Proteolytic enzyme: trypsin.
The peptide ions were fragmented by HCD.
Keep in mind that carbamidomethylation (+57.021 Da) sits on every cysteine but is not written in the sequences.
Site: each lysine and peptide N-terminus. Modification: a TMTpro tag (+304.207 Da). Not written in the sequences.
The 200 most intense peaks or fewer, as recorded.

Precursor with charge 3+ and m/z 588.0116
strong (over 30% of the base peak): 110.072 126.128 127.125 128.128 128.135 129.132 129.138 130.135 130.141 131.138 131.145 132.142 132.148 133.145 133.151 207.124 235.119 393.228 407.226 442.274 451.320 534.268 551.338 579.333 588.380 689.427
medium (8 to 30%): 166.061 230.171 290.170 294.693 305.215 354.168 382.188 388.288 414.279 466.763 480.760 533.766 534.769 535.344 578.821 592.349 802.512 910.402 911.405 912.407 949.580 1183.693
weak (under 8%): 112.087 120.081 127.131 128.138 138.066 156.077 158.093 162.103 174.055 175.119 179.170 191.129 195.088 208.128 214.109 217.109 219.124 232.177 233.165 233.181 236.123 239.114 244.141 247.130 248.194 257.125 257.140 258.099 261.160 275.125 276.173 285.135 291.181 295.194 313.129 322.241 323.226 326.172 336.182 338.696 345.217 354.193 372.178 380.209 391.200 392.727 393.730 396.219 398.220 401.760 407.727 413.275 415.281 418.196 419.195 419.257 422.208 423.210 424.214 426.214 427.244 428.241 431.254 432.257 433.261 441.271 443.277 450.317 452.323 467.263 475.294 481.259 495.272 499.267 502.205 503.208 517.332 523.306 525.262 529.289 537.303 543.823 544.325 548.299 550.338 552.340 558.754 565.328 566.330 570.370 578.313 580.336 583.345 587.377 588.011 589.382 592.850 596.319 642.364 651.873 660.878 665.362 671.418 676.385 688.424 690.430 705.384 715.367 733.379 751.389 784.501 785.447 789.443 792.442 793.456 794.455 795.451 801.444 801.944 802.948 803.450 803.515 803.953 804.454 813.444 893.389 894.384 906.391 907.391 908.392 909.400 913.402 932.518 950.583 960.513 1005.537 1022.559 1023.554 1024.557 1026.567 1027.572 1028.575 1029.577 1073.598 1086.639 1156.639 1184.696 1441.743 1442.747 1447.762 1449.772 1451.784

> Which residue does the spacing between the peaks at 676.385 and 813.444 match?
Gap 137.059: histidine (H), residue mass 137.059.

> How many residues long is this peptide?
9 residues in total.

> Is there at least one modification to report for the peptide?
None.

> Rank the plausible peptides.
HHPHFLTHK
How sure: almost certain

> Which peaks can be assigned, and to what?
[(133.145, "reporter ion"), (132.148, "reporter ion"), (129.132, "reporter ion"), (129.138, "reporter ion"), (442.274, "b1"), (579.333, "b2"), (130.135, "reporter ion"), (128.135, "reporter ion"), (130.141, "reporter ion"), (110.072, "immonium H"), (235.119, "int. HP"), (127.125, "reporter ion"), (131.145, "reporter ion"), (133.151, "reporter ion"), (126.128, "reporter ion"), (132.142, "reporter ion"), (451.320, "y1"), (128.128, "reporter ion"), (131.138, "reporter ion"), (551.338, "a2"), (207.124, "int. HP-CO"), (689.427, "y3"), (407.226, "b4++"), (414.279, "a1"), (305.215, "cleaved tag"), (802.512, "y4"), (382.188, "int. PHF"), (949.580, "y5"), (290.170, "b2++"), (480.760, "b5++"), (1183.693, "y7"), (294.693, "y2++"), (592.349, "y7++"), (578.821, "b7-H2O++"), (580.336, "b2 iso1"), (285.135, "int. HF"), (588.011, "precursor+++"), (543.823, "y6++"), (481.259, "b5++ iso1"), (127.131, "reporter ion"), (407.727, "b4++ iso1"), (813.444, "b4"), (443.277, "b1 iso1"), (257.140, "int. HF-CO"), (345.217, "y3++"), (537.303, "b6++"), (475.294, "y5++"), (239.114, "int. TH"), (338.696, "b3++"), (733.379, "int. PHFLTH"), (495.272, "int. PHFL"), (690.430, "y3 iso1"), (1086.639, "y6"), (932.518, "a5"), (398.220, "b4-H2O++"), (452.323, "y1 iso1"), (120.081, "immonium F"), (552.340, "a2 iso1"), (651.873, "y8-H2O++"), (785.447, "a4"), (1184.696, "y7 iso1"), (596.319, "int. PHFLT"), (499.267, "int. HFLT"), (950.583, "y5 iso1"), (236.123, "int. HP iso1"), (960.513, "b5"), (592.850, "y7++ iso1"), (803.515, "y4 iso1"), (1156.639, "b7-H2O"), (233.165, "int. FL-CO"), (671.418, "y3-H2O"), (570.370, "y2-H2O"), (544.325, "y6++ iso1"), (676.385, "b3"), (583.345, "y7-H2O++"), (1073.598, "b6"), (415.281, "a1 iso1"), (401.760, "y4++"), (295.194, "y2++ iso1"), (372.178, "int. HPH"), (128.138, "reporter ion"), (784.501, "y4-H2O"), (660.878, "y8++"), (208.128, "int. HP-CO iso1"), (261.160, "int. FL")]

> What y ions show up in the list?
y1, y2, y3, y4, y5, y6, y7 and y8.

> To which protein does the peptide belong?
Unconventional myosin-Ic (MYO1C, O00159, Homo sapiens), residues 519 to 527.

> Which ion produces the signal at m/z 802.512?
m/z 802.512 is due to y4, that is, the last 4 residues (LTHK), charge 1+.

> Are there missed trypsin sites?
None present.